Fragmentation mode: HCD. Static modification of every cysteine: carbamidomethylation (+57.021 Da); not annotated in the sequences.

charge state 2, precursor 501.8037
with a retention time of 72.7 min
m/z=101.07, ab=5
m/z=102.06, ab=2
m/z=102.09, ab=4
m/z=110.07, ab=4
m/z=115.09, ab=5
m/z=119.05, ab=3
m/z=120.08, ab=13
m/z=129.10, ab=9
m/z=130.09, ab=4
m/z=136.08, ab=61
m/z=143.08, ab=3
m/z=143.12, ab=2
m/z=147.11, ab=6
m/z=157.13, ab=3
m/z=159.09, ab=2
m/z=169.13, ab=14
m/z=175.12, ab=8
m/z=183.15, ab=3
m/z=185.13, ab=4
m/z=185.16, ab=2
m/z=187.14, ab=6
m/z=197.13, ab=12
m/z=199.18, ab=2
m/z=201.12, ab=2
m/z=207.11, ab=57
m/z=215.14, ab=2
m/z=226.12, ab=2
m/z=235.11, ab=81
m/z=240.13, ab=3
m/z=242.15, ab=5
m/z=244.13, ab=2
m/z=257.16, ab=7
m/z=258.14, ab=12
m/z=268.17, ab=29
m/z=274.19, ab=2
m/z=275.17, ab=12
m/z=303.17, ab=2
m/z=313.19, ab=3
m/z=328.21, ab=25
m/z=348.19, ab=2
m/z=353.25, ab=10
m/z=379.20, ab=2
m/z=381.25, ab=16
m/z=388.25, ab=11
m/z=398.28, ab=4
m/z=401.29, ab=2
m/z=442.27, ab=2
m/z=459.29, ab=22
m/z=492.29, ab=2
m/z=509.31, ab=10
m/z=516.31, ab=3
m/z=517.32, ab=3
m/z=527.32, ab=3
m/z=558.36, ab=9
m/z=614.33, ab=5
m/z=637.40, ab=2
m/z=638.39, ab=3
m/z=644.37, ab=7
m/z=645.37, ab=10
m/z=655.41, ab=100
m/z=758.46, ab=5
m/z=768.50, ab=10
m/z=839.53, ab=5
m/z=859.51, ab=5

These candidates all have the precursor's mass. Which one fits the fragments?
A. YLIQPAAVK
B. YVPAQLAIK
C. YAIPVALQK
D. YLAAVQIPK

C

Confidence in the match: 99%
Peak annotations: 101.07 = immonium Q | 129.10 = y1-H2O | 130.09 = y1-NH3 | 136.08 = immonium Y | 147.11 = y1 | 157.13 = internal AI-CO | 169.13 = internal PV-CO | 185.13 = internal AI | 197.13 = internal PV | 207.11 = a2 | 235.11 = b2 | 242.15 = internal LQ | 257.16 = y2-H2O | 258.14 = y2-NH3 | 268.17 = internal PVA | 275.17 = y2 | 313.19 = internal ALQ | 328.21 = y6(2+) | 348.19 = b3 | 381.25 = internal AIPV | 388.25 = y3 | 442.27 = y4-NH3 | 459.29 = y4 | 509.31 = internal PVALQ | 558.36 = y5 | 638.39 = y6-NH3 | 655.41 = y6 | 768.50 = y7 | 839.53 = y8